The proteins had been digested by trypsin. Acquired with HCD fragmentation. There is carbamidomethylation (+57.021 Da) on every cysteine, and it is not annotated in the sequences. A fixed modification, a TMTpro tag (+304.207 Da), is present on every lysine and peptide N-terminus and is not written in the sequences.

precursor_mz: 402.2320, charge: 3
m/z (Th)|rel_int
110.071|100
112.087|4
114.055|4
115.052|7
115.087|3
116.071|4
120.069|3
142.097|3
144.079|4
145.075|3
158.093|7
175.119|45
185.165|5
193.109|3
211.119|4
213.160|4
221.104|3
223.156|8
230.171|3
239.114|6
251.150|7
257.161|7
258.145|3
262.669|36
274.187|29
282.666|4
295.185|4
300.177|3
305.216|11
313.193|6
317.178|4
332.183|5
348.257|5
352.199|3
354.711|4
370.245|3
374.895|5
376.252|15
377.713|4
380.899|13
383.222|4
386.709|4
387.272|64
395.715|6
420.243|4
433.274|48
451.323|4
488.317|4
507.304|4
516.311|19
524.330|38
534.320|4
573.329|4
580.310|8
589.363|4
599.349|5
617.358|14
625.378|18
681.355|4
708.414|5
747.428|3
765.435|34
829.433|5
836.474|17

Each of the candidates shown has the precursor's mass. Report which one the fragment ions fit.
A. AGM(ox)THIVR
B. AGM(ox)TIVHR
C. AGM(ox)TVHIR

AGM(ox)THIVR, labeled A. The matched b and y ions number 13 for A, 11 for B and 11 for C.

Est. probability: 99%
Ion assignments: 110.071 is immonium H | 112.087 is immonium R-NH3 | 158.093 is y1-NH3 | 175.119 is y1 | 185.165 is int IV-CO | 211.119 is int TH-CO | 213.160 is int IV | 221.104 is int TH-H2O | 223.156 is int HI-CO | 239.114 is int TH | 251.150 is int HI | 257.161 is y2-NH3 | 258.145 is y6^3 | 262.669 is y4^2 | 274.187 is y2 | 305.216 is cleaved tag | 313.193 is y5^2 | 348.257 is a1 | 352.199 is int THI | 354.711 is y6-CH4SO^2 | 370.245 is y3-NH3 | 376.252 is b1 | 380.899 is precursor-CH4SO^3 | 386.709 is y6^2 | 387.272 is y3 | 433.274 is b2 | 507.304 is y4-NH3 | 516.311 is b3-CH4SO | 524.330 is y4 | 580.310 is b3 | 617.358 is b4-CH4SO | 625.378 is y5 | 681.355 is b4 | 708.414 is y6-CH4SO | 765.435 is y7-CH4SO | 829.433 is y7